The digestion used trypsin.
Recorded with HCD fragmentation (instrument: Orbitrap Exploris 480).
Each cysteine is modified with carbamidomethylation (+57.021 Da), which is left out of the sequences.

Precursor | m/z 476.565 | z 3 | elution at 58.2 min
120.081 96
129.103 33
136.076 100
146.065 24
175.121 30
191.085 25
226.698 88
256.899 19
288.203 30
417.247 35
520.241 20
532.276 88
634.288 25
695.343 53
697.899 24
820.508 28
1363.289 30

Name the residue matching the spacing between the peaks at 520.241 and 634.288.
The match is asparagine (N): gap 114.047, residue mass 114.043.

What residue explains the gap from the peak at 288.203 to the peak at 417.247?
The gap amounts to 129.044; the matching residue is glutamate (E) at residue mass 129.043.

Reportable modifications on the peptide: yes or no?
None to report.

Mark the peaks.
175.12 is y_1 +R, 288.20 is y_2 +L, 417.25 is y_3 +E, 532.28 is y_4 +D, 695.34 is y_5 +Y, 520.24 is b_4, 634.29 is b_5 +N, 120.08 is F immonium, 136.08 is Y immonium

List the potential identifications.
1. FDKENVYDELR (0.99)

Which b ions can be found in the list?
b4 and b5.

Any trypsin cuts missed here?
1: after K3.

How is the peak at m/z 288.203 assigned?
m/z 288.203 is due to y_2, that is, the last 2 residues (LR), charge 1+.

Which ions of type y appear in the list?
y1, y2, y3, y4 and y5.